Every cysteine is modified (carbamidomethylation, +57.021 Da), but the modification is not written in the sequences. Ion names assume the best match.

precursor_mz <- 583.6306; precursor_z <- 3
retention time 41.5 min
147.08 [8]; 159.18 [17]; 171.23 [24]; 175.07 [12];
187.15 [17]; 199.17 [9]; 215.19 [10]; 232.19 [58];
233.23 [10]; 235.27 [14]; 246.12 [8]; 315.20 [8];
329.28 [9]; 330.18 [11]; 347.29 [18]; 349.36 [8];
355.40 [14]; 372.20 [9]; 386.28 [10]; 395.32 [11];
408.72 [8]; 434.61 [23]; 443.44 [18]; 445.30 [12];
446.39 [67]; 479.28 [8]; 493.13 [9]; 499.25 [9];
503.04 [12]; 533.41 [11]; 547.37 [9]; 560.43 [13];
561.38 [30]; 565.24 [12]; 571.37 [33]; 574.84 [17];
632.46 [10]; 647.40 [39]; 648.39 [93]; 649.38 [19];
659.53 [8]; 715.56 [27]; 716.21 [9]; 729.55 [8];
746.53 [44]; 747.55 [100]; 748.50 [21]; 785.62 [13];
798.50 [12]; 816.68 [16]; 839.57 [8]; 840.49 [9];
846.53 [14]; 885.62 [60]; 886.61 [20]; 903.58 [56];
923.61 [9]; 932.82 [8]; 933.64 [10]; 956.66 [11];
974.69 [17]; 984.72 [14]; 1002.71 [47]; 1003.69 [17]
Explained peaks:
  175.07 y1
  232.19 y2
  329.28 y3-H2O
  330.18 y3-NH3 or b6^2
  347.29 y3
  349.36 b7-H2O^2
  355.40 b3
  408.72 b8^2
  446.39 y4
  561.38 y5
  571.37 b5
  647.40 y13^2
  648.39 y6
  649.38 y6 13C
  715.56 b7
  729.55 y7-H2O
  747.55 y7 or y15^2
  816.68 b8
  846.53 y8
  903.58 b9
  933.64 y9
  1002.71 b10
  1003.69 b10 13C
Proposed sequence: RVVTDSGTSVVSDVN[+0.9840]GR (prob. 0.99)
Modified residues: deamidation on N15
Mass error: -0.0 ppm
Intensity explained: 55%
Bond coverage: 13 of 16
Protein: DNA-directed RNA polymerase subunit beta (rpoB, Q9RVV9)
Location: 616-632
Neutral mass: 1747.870 Da

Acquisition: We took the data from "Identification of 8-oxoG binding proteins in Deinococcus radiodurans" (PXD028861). The sample was prepared from Deinococcus radiodurans R1 = ATCC 13939 = DSM 20539. Recorded for this sample: strain: R1 (ATCC 13939); material: whole-cell lysate; genotype: wild type; treatment: 8-oxoG-modified RNA bait; medium: TGY; time: harvested at OD600 0.8; extract: RNA affinity pull-down eluate. Protease used: trypsin. Note that fragmentation was by HCD. Fragment tolerance: 0.5 m/z.